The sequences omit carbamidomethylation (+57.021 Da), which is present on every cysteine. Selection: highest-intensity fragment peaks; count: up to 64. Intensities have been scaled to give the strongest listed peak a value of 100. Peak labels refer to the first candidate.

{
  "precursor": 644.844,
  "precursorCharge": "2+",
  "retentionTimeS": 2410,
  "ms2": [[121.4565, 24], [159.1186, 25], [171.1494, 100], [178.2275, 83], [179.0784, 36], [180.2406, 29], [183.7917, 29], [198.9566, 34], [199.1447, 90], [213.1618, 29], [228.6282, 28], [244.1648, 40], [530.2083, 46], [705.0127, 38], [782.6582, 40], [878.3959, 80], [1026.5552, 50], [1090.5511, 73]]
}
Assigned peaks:
  171.15 a_2
  199.14 b_2
  213.16 int(VI)
  244.16 y_2
  878.40 y_7
  1090.55 y_9
Best match: VVVIEQM(+15.99)ETPK, 90%
Mods: oxidation on M7
Molecular formula: C56H97N13O19S
Matched intensity: 47%
Bonds covered: 3 of 10
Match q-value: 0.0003
Protein: DNA mismatch repair protein (PBANKA_1105100, A0A509ALY4)
Residues: 372-382
Organism: Plasmodium berghei
Precursor neutral mass: 1287.673 Da
Order taken from the database: V3-I4, E5-T9, P10-K11

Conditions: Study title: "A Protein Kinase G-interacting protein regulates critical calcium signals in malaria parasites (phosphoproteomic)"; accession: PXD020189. Organism: Plasmodium berghei ANKA. Sample details: strain: ANKA. Digestion protease: trypsin. The mass spectrometer used for acquisition was Orbitrap Fusion Lumos.